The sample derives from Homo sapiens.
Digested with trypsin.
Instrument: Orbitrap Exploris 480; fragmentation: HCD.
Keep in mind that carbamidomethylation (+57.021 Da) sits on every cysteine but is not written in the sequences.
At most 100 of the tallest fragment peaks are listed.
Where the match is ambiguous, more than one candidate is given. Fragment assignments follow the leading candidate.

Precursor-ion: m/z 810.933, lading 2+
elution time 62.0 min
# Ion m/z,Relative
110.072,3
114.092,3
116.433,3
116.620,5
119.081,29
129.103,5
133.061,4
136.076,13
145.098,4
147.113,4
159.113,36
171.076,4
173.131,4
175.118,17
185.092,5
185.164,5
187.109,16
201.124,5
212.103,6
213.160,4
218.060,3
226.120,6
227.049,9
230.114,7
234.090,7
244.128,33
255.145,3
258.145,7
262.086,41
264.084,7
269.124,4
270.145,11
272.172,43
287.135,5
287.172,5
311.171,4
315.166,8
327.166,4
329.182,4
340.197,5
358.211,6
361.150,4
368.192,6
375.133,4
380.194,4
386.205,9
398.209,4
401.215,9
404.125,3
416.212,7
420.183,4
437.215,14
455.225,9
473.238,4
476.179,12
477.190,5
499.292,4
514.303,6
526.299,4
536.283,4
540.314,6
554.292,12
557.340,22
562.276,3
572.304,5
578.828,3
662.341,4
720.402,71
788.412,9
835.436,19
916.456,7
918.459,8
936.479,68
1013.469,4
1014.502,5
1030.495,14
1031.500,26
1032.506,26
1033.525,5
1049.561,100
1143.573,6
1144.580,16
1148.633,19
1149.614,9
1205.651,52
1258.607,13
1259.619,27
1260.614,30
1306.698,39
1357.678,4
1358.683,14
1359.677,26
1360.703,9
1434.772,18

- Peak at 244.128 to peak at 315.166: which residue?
  Between the peaks lies a gap of 71.038, matching alanine (A), for which the residue mass is 71.037.

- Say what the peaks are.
  175.118  y1
557.340  y5
720.402  y6
835.436  y7
936.479  y8
1049.561  y9
1148.633  y10
1205.651  y11
1306.698  y12
1434.772  y14
187.109  b2
244.128  b3
315.166  b4
416.212  b5
473.238  b6
572.304  b7
540.314  y5-NH3
918.459  y8-H2O
1360.703  y13-NH3
226.120  b3-H2O
398.209  b5-H2O
455.225  b6-H2O
554.292  b7-H2O
1143.573  b12-H2O
159.113  a2
287.172  a4
185.164  internal-VI-CO
212.103  internal-GAT-H2O
213.160  internal-VI
230.114  internal-GAT
258.145  internal-TGV
270.145  internal-PTA
287.135  internal-GATG
329.182  internal-VGAT
136.076  immonium Y

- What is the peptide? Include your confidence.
  SVGATGVITDYPTALR [secure, 99%]

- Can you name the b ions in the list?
  b2, b3, b4, b5, b6 and b7.

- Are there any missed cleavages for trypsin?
  No site was missed.

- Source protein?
  Lysophospholipase D GDPD3 (GDPD3, Q7L5L3), residues 290 to 305.

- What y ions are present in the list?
  y1, y5, y6, y7, y8, y9, y10, y11, y12 and y14.